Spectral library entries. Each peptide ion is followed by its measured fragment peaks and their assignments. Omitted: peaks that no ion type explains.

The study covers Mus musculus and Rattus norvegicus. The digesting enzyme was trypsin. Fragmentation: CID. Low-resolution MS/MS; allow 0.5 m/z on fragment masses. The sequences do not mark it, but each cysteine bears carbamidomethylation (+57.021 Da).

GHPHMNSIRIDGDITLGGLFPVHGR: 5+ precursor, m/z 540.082
195.04 (7) [b_2] 283.20 (24) [y_5^2+] 356.71 (25) [y_6^2+] 369.17 (11) [y_3] 441.94 (12) [y_8^2+]
468.24 (11) [y_4] 470.39 (84) [y_9^2+] 477.66 (8) [b_13^3+] 549.16 (13) [b_15^3+] 565.32 (100) [y_5]
566.28 (21) [y_5 13C] 606.02 (29) [b_17^3+] 624.75 (33) [b_18^3+] 712.49 (20) [y_6] 713.45 (5) [y_6 13C]
716.09 (30) [b_13^2+] 772.68 (57) [b_14^2+] 823.17 (47) [b_15^2+] 882.52 (5) [y_8] 936.87 (68) [b_18^2+]
Confidence in the match: very high, 99%

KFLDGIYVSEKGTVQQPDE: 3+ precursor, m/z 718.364
360.14 (14) [y_3] 470.22 (4) [y_4-H2O] 471.28 (1) [y_4-H2O 13C] 488.18 (3) [y_4] 616.25 (8) [y_5]
617.35 (2) [y_5 13C] 656.32 (7) [b_6-H2O] 674.40 (29) [b_6] 675.36 (1) [b_6 13C] 769.57 (23) [b_14^2+]
833.70 (28) [b_15^2+] 837.50 (4) [b_7] 873.56 (3) [y_8] 897.72 (100) [b_16^2+] 936.62 (10) [b_8]
937.70 (2) [b_8 13C] 1152.77 (4) [b_10]
Confidence in the match: very high, 99%